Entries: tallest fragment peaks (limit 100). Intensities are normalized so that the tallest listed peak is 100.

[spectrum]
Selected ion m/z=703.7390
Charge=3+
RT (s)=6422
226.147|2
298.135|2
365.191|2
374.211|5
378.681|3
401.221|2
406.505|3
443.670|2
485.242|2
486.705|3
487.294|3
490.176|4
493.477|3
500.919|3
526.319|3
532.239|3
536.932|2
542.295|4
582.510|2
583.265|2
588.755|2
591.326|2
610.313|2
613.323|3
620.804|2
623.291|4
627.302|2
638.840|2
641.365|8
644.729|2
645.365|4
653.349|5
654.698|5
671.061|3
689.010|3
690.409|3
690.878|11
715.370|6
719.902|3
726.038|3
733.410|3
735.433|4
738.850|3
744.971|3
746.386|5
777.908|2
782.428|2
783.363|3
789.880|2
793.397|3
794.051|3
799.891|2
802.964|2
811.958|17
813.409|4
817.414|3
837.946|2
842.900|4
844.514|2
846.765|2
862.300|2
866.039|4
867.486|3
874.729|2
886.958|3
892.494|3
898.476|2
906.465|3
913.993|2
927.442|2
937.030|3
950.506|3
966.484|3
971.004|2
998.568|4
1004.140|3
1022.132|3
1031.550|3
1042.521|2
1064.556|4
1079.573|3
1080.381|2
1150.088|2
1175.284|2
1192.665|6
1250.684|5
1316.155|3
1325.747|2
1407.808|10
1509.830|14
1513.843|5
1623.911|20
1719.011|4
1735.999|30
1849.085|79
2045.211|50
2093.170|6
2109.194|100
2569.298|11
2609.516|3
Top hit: LM[+15.9949]LLLEVISGERLPKPER, 90%
Elemental formula: C94H165N25O27S
Theoretical neutral mass: 2108.2027 Da
Bond coverage: 6 of 17
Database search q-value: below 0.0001
Protein match: Alpha-actinin-4 (ACTN4, O43707)
Precursor neutral mass: 2108.195 Da
Stretches of unproven order: E6-V7, I8-R18
Fragment assignments: 374.211 (b3+) | 487.294 (b4+) | 641.365 (y11++) | 802.964 (y14-H2O++) | 811.958 (y14++) | 998.568 (y17++) | 1509.830 (y13+) | 1735.999 (y15+) | 1849.085 (y16+) | 2109.194 (prec+)

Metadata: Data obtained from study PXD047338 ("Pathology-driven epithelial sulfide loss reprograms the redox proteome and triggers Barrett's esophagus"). The sample analysed here came from Homo sapiens. Conditions of this sample: material: esophageal biopsy. The digesting enzyme was trypsin. Instrument used: timsTOF Pro 2.